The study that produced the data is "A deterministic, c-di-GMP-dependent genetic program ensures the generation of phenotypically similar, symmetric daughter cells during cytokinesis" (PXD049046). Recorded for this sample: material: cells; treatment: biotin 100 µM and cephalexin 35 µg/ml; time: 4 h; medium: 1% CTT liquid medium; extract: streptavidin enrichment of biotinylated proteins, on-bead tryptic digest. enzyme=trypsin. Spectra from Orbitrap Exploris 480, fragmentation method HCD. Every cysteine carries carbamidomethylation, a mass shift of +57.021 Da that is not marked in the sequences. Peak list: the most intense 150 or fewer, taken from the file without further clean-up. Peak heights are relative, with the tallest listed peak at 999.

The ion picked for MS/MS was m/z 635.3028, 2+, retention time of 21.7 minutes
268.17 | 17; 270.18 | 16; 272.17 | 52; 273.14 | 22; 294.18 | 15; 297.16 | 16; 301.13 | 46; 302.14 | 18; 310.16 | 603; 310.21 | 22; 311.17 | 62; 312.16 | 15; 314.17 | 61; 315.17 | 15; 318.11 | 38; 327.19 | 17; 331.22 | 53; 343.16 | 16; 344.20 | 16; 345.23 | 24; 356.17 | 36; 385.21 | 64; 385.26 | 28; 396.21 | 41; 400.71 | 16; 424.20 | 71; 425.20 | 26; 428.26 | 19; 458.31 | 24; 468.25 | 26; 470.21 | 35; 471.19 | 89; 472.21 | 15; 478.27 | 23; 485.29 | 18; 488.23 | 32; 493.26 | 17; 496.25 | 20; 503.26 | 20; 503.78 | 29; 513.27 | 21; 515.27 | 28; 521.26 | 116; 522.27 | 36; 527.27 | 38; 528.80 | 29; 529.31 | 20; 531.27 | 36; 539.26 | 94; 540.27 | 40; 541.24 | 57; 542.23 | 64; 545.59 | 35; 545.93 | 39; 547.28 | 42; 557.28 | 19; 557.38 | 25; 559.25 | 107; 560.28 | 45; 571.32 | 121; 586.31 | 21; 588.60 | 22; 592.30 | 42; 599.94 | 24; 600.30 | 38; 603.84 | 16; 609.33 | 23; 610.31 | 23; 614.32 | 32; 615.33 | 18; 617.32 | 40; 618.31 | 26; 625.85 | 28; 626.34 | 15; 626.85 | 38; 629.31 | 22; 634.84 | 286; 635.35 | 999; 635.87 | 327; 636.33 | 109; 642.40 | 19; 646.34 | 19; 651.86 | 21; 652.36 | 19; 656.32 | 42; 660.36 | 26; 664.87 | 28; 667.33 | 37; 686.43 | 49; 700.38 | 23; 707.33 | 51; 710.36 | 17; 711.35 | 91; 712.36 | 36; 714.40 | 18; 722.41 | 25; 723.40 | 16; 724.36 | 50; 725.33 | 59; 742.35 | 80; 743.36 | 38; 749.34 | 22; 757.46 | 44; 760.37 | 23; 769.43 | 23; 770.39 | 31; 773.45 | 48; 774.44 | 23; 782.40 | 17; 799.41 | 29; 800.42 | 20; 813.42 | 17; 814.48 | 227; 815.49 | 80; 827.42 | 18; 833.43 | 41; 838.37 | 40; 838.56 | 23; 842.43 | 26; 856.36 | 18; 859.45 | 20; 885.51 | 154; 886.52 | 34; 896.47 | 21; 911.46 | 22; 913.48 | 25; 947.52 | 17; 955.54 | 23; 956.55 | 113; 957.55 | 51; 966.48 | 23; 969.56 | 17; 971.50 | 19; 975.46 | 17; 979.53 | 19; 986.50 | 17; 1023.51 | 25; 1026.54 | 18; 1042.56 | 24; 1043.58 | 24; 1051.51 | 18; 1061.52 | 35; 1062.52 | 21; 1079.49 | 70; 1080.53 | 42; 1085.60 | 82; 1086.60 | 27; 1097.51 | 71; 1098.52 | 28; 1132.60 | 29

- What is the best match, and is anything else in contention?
  QIMDAPSK[Biotin]PG (confidence 0.90)

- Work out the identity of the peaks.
  356.17,b(3)-NH3
470.21,b(4)-H2O
471.19,b(4)-NH3
488.23,b(4)
527.27,y(3)
541.24,b(5)-H2O
542.23,b(5)-NH3
559.25,b(5)
656.32,b(6)
711.35,y(5)
712.36,y(5) 13C
725.33,b(7)-H2O
782.40,y(6)
1079.49,b(8)-H2O
1097.51,b(8)
1098.52,b(8) 13C

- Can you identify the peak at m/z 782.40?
  The ion at m/z 782.40 is y(6), corresponding to the last 6 residues (APSKPG), charge 1+.

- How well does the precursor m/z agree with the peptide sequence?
  The calculated m/z is 635.3019, so the error is +1.4 ppm.

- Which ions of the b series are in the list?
  b4, b5, b6 and b8.